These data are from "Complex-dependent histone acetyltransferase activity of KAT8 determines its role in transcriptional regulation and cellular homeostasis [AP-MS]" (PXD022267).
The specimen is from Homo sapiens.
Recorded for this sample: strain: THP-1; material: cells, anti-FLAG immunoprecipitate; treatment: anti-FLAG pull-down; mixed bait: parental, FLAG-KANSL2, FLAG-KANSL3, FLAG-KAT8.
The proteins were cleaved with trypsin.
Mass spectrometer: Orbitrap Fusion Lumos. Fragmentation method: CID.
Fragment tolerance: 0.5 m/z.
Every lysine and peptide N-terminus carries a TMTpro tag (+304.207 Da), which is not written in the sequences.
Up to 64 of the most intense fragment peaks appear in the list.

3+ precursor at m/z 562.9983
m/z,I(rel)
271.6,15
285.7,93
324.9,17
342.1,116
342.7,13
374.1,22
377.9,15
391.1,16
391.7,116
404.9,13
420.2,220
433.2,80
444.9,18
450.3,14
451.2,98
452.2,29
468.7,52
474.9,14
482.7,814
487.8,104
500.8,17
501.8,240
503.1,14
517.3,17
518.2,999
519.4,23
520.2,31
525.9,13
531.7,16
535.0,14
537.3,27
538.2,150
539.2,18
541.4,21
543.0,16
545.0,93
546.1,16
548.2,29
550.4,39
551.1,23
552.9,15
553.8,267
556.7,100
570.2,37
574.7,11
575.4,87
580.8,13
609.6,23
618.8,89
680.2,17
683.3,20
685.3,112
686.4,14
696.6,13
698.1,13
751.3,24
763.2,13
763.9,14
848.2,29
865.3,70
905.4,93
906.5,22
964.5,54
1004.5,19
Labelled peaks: 451.2 [y1 +K], 538.2 [y2 +S], 685.3 [y3 +F], 848.2 [y4 +Y], 905.4 [y5 +G], 570.2 [b3 +GAH], 285.7 [b3^2+], 342.1 [b4^2+ +I], 391.7 [b5^2+ +V], 420.2 [b6^2+ +G], 501.8 [b7^2+ +Y], 575.4 [b8^2+ +F], 520.2 [y2-18], 550.4 [y7-18^2+], 618.8 [b9^2+ or y8-18^2+], 452.2 [y1 isotope], 539.2 [y2 isotope], 686.4 [y3 isotope], 906.5 [y5 isotope]
Putative peptide: GAHIVGYFSK (0.99)
Modifications: only the fixed ones
Formula: C67[13C]14H125N15[15N]4O19
Calculated monoisotopic mass: 1685.9750 Da
Error: -1.2 ppm
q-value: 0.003
From protein: Histone acetyltransferase KAT8 (KAT8, Q9H7Z6)
Termini: one end was not made by the enzyme